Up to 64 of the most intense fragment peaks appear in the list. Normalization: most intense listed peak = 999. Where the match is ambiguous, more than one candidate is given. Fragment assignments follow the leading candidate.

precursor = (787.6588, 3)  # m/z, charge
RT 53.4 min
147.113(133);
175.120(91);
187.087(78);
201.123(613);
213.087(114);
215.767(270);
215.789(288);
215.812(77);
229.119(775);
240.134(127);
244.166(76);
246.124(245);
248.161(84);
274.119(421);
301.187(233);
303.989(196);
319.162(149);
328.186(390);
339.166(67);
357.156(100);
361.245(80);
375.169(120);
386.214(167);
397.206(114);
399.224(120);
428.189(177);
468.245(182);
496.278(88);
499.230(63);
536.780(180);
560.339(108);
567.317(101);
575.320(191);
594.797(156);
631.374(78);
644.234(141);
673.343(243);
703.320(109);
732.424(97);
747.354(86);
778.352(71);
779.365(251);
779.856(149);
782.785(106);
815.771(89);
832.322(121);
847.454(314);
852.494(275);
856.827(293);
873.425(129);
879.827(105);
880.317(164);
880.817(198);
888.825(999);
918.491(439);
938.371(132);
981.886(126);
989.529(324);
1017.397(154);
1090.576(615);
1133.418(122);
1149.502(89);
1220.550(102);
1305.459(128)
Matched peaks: y1 (147.113), a2 (201.123), b2 (229.119), y3 (319.162), b3 (328.186), b4 (399.224), b5-H2O (468.245), b6-H2O (567.317), y12-H2O++ (644.234), y14++ (782.785), y7 (832.322), y16-CH4SO++ (856.827), y16-H2O++ (879.827), y16-NH3++ (880.317), y16-NH3++ isotope (880.817), y16++ (888.825), y17++ (938.371), y18++ (981.886), y19++ (1017.397), y10 (1133.418), y12 (1305.459)
Leading candidate: DLVASVPDMQGDGEDNHM(ox)DGDK (0.99)
Theoretical neutral mass: 2359.9533 Da | Precursor error: +0.6 ppm | Source protein: Dr1-associated corepressor (DRAP1, Q2YDP3) | Protein positions: 85-106 | Protein's organism: Bos taurus

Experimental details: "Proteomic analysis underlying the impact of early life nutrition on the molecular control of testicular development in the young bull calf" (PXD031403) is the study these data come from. Sample from Bos taurus. Sample conditions: material: testes parenchyma. The proteins were cleaved with trypsin. Instrument and fragmentation method: Q Exactive, HCD.